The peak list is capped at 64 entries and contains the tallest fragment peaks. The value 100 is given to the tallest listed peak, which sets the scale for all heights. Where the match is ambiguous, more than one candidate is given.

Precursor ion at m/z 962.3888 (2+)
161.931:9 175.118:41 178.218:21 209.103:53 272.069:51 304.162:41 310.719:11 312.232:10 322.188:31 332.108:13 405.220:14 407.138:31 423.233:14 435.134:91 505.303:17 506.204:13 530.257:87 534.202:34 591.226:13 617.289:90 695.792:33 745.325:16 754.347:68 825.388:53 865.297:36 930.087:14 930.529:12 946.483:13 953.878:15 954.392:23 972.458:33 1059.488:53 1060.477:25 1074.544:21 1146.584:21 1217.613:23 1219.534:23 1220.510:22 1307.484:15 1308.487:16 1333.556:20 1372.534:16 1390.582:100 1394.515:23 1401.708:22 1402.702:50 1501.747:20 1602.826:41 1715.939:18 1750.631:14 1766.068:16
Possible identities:
1. C(+57.02)Q(-17.03)YVGNC(+57.02)SFAHSPEER [0.75]
2. none of these [0.25]
Precursor neutral mass: 1922.763 Da
Ions assigned:
ion	m/z
y1	175.118
y2	304.162
y4	530.257
y5	617.289
y6	754.347
y7	825.388
y8	972.458
y9	1059.488
y11	1333.556
y12	1390.582
y12(2+)	695.792
y13(2+)	745.325
b2	272.069
b3	435.134
b4	534.202
b5	591.226
b7	865.297
b11	1307.484
b12	1394.515
a3	407.138
a4	506.204
prec-17(2+)	953.878
int AH	209.103
b11 iso1	1308.487

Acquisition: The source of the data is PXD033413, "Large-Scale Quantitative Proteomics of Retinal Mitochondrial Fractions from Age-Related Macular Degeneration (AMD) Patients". The sample comes from Homo sapiens. The sample: material: retinal pigment epithelium, organelle-enriched fraction; clinical group: early AMD (Minnesota Grading System stage 2). The protein sample was treated with trypsin for digestion. The data come from Orbitrap Fusion Lumos.